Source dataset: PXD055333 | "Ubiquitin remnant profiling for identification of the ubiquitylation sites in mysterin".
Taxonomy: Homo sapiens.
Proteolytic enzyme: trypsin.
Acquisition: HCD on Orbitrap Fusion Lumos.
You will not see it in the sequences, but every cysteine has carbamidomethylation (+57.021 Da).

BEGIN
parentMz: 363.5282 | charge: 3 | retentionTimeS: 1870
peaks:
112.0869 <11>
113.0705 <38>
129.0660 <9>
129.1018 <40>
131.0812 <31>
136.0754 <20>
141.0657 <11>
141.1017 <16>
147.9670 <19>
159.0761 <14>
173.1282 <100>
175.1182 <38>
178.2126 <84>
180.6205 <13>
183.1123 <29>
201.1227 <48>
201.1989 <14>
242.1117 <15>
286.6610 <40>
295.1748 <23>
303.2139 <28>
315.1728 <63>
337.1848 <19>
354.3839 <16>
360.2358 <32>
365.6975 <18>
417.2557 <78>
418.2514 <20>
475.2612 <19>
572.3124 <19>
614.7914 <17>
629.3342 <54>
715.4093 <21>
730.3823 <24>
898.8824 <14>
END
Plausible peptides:
1) GTTVTPDK(gg)R 99%
Elemental formula: C44H77N15O17
Calculated mass: 1087.5622 Da
Mass error: +0.5 ppm
Matched intensity: 34%
Bond coverage: 5 of 8
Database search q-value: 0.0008
Protein: Proteasomal ubiquitin receptor ADRM1 (ADRM1, Q16186)
Species: Homo sapiens
Precursor neutral mass: 1087.563 Da
Labelled peaks: 112.09 -> Imm-R-17, 131.08 -> a2, 141.07 -> b2-18, 159.08 -> b2, 175.12 -> y1, 242.11 -> b3-18, 315.17 -> y4(2+), 365.70 -> y5(2+), 417.26 -> y2, 629.33 -> y4, 730.38 -> y5